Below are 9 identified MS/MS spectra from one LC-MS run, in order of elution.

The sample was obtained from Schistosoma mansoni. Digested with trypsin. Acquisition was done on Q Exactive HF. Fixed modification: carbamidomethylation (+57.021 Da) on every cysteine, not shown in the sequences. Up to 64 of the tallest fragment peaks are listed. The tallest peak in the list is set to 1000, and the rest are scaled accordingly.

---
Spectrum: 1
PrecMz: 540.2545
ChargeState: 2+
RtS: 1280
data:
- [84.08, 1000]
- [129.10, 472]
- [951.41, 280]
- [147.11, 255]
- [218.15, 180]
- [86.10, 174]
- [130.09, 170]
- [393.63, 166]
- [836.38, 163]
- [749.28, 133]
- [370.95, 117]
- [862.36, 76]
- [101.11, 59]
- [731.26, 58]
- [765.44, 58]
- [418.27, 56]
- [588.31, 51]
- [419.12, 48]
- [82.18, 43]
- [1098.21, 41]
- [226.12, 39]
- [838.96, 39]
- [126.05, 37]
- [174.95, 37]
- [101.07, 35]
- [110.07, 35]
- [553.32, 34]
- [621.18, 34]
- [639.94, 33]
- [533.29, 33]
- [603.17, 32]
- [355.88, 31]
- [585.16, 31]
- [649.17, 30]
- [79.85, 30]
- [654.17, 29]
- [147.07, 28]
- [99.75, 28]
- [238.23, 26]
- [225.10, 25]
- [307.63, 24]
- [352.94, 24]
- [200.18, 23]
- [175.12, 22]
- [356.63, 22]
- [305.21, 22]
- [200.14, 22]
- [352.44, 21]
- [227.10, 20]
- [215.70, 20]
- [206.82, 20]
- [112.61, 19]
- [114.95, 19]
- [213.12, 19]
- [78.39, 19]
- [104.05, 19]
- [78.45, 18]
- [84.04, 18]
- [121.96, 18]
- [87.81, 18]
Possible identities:
#1 KDGMDDSIAK (99%)
Peak annotations: 84.08: immonium K-NH3; 86.10: immonium L/I; 101.11: a1+; 104.05: immonium M; 129.10: y1-H2O+; 130.09: y1-NH3+; 147.11: y1+; 200.14: y2-H2O+; 218.15: y2+; 226.12: b2-H2O+; 227.10: b2-NH3+; 418.27: y4+; 419.12: DGMD internal; 533.29: y5+; 731.26: b7-H2O+; 749.28: b7+; 836.38: y8+; 862.36: b8+; 951.41: y9+

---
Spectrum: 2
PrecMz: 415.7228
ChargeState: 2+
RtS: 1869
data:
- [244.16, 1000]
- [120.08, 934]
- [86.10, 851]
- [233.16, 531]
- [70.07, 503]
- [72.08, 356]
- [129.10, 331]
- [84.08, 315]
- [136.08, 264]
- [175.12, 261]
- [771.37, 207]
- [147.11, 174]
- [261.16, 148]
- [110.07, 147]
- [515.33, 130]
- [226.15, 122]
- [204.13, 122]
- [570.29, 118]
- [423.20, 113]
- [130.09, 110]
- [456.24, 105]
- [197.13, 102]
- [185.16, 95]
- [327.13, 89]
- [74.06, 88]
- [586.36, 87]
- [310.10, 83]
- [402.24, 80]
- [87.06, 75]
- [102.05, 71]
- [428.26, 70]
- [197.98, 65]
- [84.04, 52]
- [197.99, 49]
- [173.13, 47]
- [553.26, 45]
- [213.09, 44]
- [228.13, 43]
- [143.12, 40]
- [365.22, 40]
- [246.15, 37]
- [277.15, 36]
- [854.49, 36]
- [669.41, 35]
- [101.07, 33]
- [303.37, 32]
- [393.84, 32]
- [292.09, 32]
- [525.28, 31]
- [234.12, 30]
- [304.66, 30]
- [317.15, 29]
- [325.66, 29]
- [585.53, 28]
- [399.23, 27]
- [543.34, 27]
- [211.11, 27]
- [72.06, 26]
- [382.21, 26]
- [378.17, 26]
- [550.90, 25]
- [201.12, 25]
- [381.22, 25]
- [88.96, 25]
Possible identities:
#1 FLNPDPK (90%)
Peak annotations: 70.07: immonium P; 84.08: immonium K-NH3; 86.10: immonium L/I; 87.06: immonium N; 120.08: immonium F; 129.10: y1-H2O+; 130.09: y1-NH3+; 147.11: y1+; 213.09: PD internal; 226.15: y2-H2O+; 228.13: LN internal; 233.16: a2+; 244.16: y2+; 261.16: b2+; 327.13: NPD internal; 456.24: y4+; 553.26: y5-NH3+; 570.29: y5+

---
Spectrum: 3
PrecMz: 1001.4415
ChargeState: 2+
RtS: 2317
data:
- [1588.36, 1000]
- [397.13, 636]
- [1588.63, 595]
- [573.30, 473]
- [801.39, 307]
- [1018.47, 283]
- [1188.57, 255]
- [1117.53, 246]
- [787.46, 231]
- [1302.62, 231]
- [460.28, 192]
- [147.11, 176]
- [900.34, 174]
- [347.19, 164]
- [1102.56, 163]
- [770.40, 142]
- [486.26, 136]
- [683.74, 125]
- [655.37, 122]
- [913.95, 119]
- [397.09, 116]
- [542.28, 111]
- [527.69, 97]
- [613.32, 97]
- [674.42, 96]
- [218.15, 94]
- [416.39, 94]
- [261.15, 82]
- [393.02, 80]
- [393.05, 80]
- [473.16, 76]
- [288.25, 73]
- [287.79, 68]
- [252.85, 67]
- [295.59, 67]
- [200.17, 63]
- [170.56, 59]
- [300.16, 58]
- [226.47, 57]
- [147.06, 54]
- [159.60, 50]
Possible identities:
#1 [+42.0106]-SEDSSSGAHLTSPMPGASNK (90%)
Peak annotations: 147.11: y1+; 261.15: y2+; 573.30: y6+; 801.39: y8+; 900.34: b9+; 1102.56: y11+

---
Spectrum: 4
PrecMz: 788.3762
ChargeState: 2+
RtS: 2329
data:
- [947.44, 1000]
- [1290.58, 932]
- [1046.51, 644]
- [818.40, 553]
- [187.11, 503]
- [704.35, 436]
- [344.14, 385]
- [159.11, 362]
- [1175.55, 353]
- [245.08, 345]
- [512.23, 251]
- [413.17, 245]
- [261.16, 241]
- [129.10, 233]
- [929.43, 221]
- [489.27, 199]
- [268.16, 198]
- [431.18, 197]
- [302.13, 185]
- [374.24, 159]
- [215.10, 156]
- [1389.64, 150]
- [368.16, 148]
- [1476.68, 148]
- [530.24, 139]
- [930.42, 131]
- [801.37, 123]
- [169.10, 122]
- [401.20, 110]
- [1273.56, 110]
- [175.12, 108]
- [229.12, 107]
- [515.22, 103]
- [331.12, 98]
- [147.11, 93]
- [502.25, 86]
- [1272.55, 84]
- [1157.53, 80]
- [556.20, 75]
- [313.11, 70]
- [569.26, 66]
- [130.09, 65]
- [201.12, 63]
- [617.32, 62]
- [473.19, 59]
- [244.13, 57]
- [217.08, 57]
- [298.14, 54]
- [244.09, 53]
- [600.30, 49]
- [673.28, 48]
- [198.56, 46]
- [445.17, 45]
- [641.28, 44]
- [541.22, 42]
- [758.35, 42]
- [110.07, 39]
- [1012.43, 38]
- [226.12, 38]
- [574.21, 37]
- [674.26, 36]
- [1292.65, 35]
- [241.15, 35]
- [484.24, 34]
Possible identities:
#1 VSVDEVENSQDLNK (99%)
Peak annotations: 129.10: y1-H2O+; 130.09: y1-NH3+; 147.11: y1+; 159.11: a2+; 169.10: b2-H2O+; 187.11: b2+; 201.12: EV-CO internal; 215.10: VD internal; 217.08: DE-CO internal; 229.12: EV internal; 244.09: EN internal; 244.13: y2-NH3+; 245.08: DE internal; 261.16: y2+; 268.16: b3-H2O+; 302.13: SVD internal; 313.11: ENS-H2O internal; 331.12: ENS internal; 344.14: VDE internal; 374.24: y3+; 401.20: b4+; 431.18: SVDE internal; 445.17: NSQD internal; 473.19: DEVE internal; 489.27: y4+; 502.25: a5+; 512.23: b5-H2O+; 530.24: b5+; 600.30: y5-NH3+; 617.32: y5+; 704.35: y6+; 758.35: b7+; 801.37: y7-NH3+; 818.40: y7+; 929.43: y8-H2O+; 930.42: y8-NH3+; 947.44: y8+; 1046.51: y9+; 1157.53: y10-H2O+; 1175.55: y10+; 1273.56: y11-NH3+; 1290.58: y11+; 1389.64: y12+; 1476.68: y13+

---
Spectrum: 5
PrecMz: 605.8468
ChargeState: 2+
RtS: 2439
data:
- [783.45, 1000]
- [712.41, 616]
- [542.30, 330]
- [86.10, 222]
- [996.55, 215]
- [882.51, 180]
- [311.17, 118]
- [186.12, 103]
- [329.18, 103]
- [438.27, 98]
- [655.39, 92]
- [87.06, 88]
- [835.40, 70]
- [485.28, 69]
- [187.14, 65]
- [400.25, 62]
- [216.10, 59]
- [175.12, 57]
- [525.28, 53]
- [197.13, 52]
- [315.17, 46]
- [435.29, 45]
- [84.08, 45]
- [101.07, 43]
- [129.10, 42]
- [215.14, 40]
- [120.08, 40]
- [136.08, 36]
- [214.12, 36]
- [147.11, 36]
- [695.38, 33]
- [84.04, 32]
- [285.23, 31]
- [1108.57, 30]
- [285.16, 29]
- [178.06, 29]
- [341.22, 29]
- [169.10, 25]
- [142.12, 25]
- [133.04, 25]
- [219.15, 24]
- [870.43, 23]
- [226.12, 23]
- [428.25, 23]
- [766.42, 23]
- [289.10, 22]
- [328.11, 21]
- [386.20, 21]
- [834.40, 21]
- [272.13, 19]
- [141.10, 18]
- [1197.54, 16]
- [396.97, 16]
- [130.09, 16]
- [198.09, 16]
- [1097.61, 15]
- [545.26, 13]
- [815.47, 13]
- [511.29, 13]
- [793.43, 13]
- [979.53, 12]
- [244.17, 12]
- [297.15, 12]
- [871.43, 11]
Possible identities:
#1 LTNVAGIGPVNR (99%)
Peak annotations: 86.10: immonium L/I; 87.06: immonium N; 175.12: y1+; 186.12: NV-CO internal; 187.14: a2+; 197.13: b2-H2O+; 198.09: TN-H2O internal; 214.12: NV internal; 215.14: b2+; 216.10: TN internal; 272.13: y2-NH3+; 285.16: NVA internal; 311.17: b3-H2O+; 315.17: TNV internal; 329.18: b3+; 386.20: TNVA internal; 400.25: a4+; 428.25: b4+; 485.28: y4+; 525.28: y5-NH3+; 542.30: y5+; 655.39: y6+; 695.38: y7-NH3+; 712.41: y7+; 766.42: y8-NH3+; 783.45: y8+; 882.51: y9+; 979.53: y10-NH3+; 996.55: y10+; 1097.61: y11+
Probably co-isolated: APQVYTIPPPK, 2+, precursor 605.85. Ions: 147.11: y1+; 169.10: b2+; 244.17: y2+; 297.15: b3+; 341.22: y3+; 438.27: y4+; 815.47: y7+

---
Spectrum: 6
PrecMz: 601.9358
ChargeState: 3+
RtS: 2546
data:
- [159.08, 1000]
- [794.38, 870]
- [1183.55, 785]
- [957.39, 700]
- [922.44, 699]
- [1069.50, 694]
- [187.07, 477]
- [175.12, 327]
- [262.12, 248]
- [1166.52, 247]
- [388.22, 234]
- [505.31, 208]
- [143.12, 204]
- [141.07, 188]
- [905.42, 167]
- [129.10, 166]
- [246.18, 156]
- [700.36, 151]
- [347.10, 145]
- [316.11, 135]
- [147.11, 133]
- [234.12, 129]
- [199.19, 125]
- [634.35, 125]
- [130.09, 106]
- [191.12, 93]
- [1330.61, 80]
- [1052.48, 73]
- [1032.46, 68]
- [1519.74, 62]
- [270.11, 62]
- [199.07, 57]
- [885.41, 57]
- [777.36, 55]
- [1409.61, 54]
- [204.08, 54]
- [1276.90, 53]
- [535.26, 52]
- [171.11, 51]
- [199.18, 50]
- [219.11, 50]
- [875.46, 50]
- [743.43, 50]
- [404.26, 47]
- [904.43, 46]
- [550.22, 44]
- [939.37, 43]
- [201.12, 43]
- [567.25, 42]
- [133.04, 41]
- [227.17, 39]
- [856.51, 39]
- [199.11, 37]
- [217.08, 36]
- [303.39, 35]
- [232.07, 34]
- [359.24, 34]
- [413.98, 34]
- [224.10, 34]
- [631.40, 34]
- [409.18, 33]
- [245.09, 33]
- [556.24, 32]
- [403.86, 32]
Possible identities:
#1 DAESAFNFQCETTKR (99%)
Peak annotations: 133.04: immonium C(cam); 159.08: a2+; 175.12: y1+; 187.07: b2+; 191.12: AF-CO internal; 199.07: ES-H2O internal; 217.08: ES internal; 219.11: AF internal; 234.12: FN-CO internal; 262.12: FN internal; 316.11: b3+; 404.26: y3+; 409.18: FNF internal; 505.31: y4+; 535.26: y8++; 634.35: y5+; 777.36: y6-NH3+; 794.38: y6+; 904.43: y7-H2O+; 905.42: y7-NH3+; 922.44: y7+; 1052.48: y8-NH3+; 1069.50: y8+; 1166.52: y9-NH3+; 1183.55: y9+; 1330.61: y10+

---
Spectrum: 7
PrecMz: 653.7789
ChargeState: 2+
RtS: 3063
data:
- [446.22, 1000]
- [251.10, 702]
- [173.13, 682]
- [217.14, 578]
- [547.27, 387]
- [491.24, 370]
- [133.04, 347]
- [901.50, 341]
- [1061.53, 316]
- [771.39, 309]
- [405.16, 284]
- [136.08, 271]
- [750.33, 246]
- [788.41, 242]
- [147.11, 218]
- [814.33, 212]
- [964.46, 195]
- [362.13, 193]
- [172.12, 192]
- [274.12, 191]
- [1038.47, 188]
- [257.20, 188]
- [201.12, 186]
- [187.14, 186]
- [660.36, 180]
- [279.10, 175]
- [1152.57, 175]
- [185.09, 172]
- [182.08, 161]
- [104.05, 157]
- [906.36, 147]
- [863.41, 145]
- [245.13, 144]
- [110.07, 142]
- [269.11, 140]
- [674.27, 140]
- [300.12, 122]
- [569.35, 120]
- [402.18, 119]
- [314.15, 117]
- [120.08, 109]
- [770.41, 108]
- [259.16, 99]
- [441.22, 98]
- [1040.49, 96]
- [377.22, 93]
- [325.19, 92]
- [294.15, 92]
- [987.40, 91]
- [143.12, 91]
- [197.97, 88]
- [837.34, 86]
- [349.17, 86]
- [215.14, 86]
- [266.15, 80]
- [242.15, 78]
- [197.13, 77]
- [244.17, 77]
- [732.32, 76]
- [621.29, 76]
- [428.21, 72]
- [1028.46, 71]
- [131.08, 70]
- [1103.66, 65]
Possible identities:
#1 DYTIEEDFM[+15.9949]K (99%)
Peak annotations: 104.05: immonium M; 120.08: immonium F; 136.08: immonium Y; 147.11: y1+; 251.10: a2+; 279.10: b2+; 294.15: y2+; 362.13: b3-H2O+; 377.22: y3-CH4SO+; 441.22: y3+; 621.29: y5-CH4SO+; 750.33: y6-CH4SO+; 814.33: y6+; 863.41: y7-CH4SO+; 964.46: y8-CH4SO+; 1028.46: y8+
Probably co-isolated: MLCIQITPSDK, 2+, precursor 653.33. Ions: 245.13: b2+; 349.17: y3+; 405.16: b3+; 446.22: y4+; 547.27: y5+; 660.36: y6+; 788.41: y7+; 901.50: y8+; 1061.53: y9+

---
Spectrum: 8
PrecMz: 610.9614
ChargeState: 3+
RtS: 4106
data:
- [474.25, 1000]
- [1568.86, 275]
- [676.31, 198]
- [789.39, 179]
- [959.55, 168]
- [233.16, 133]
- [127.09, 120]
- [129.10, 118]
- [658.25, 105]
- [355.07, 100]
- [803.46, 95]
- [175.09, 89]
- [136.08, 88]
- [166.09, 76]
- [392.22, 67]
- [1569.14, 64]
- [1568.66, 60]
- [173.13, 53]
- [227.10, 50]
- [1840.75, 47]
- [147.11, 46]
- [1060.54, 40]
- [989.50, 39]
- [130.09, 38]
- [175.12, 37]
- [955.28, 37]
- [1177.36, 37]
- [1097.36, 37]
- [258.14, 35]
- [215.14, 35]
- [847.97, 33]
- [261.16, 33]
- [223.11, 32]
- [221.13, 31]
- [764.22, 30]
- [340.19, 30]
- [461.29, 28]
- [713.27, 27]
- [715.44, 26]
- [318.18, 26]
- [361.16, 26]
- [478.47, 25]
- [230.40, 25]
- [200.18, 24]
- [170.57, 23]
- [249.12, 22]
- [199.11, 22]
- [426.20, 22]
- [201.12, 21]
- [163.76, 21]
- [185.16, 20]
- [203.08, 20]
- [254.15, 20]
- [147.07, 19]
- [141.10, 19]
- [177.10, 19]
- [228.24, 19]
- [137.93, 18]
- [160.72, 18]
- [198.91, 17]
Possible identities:
#1 AMNDPEIASILSDPAMR (99%)
Peak annotations: 173.13: SI-CO internal; 175.09: a2+; 175.12: y1+; 199.11: PE-CO internal; 201.12: SI internal; 203.08: b2+; 227.10: PE internal; 340.19: PEI internal; 474.25: y4+; 658.25: b6+; 676.31: y6+; 789.39: y7+; 989.50: y9+; 1060.54: y10+

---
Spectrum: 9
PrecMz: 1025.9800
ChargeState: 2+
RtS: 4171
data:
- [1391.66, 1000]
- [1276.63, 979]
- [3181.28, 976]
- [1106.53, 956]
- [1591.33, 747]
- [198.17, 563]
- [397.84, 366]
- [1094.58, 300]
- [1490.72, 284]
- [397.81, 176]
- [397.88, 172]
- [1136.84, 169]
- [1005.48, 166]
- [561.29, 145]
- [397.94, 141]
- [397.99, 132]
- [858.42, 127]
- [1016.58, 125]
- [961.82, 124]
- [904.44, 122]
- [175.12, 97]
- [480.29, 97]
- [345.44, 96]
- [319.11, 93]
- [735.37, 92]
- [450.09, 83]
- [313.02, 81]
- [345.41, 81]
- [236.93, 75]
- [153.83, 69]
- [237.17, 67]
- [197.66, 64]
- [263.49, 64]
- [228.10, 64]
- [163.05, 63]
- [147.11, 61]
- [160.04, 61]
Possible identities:
#1 ELSCAVDGLTTNTGYFFR (90%)
Peak annotations: 175.12: y1+; 319.11: SCA internal; 904.44: y7+; 1005.48: y8+; 1106.53: y9+; 1276.63: y11+; 1391.66: y12+; 1490.72: y13+